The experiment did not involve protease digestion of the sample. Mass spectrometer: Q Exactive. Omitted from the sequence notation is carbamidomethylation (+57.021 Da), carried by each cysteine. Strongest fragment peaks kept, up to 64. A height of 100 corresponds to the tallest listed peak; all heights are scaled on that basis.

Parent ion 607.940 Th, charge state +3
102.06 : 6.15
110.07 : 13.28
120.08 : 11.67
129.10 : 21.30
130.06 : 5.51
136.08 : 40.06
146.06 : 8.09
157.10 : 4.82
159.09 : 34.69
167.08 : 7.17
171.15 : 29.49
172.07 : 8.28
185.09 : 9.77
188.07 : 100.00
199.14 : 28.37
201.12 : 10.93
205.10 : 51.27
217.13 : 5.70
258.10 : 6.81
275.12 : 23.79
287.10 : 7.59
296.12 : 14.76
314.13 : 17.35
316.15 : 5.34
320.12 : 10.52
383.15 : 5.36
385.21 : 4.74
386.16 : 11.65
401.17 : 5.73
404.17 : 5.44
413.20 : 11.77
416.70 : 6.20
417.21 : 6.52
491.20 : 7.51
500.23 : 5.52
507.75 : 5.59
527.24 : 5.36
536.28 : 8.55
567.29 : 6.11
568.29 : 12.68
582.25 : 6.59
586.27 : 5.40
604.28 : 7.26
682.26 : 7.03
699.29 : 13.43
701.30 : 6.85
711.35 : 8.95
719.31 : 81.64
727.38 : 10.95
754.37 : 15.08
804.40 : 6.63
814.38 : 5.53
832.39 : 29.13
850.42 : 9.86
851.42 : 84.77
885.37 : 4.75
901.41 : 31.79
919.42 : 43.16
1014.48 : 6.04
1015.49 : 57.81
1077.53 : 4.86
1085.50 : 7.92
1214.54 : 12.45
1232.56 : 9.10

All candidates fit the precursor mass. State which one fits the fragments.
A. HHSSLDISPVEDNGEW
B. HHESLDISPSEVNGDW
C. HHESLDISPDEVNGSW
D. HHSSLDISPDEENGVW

Final answer: B, HHESLDISPSEVNGDW.

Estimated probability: 95%
Explained peaks: imm(E) at 102.06, imm(H) at 110.07, imm(W) at 159.09, y1+ at 205.10, b2+ at 275.12, NGD internal at 287.10, PSE-H2O internal at 296.12, PSE internal at 314.13, SLD internal at 316.15, y2+ at 320.12, ISPS internal at 385.21, b3-H2O+ at 386.16, SPSE internal at 401.17, b3+ at 404.17, DISP internal at 413.20, b7++ at 416.70, b4+ at 491.20, PSEVN internal at 527.24, b5-H2O+ at 586.27, b5+ at 604.28, b6-H2O+ at 701.30, b6+ at 719.31, a7+ at 804.40, b7-H2O+ at 814.38, b7+ at 832.39, y8-H2O+ at 885.37, b8-H2O+ at 901.41, b8+ at 919.42, b10-H2O+ at 1085.50, b11-H2O+ at 1214.54, b11+ at 1232.56